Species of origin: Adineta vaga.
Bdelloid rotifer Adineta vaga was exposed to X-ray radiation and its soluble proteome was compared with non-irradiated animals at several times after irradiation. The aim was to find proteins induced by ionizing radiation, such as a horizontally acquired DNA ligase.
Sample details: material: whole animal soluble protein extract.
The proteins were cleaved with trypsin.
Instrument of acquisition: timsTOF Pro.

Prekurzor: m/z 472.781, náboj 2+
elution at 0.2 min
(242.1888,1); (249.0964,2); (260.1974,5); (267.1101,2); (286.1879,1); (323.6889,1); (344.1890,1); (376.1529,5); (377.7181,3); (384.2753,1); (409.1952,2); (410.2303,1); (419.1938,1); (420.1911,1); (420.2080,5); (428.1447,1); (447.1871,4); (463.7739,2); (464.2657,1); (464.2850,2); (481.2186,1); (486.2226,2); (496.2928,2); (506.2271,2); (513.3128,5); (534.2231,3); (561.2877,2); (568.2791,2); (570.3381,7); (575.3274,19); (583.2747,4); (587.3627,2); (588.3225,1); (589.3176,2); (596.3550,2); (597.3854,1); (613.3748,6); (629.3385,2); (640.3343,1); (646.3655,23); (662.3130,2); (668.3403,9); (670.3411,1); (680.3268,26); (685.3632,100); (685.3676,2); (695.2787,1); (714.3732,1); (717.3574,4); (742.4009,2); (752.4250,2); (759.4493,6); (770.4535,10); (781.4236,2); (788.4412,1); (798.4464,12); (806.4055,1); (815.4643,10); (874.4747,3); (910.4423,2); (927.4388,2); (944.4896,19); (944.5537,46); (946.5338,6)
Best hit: RKVEGDLK
Match confidence: very strong, 98%
Calculated mass: 943.5451 Da
Intensity explained: 51%
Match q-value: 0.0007
Observed mass: 943.547 Da
Order taken from the database: K2-V3
Fragment assignments: 685.36 [b6], 944.55 [p], 798.45 [b7], 770.45 [y7-H2O], 668.34 [b6-NH3], 570.34 [b5], 260.20 [y2], 513.31 [b4], 463.77 [p-H2O++], 561.29 [y5], 781.42 [b7-NH3], 496.29 [b4-NH3], 384.28 [b3], 464.27 [p-NH3++], 242.19 [y2-H2O], 788.44 [y7]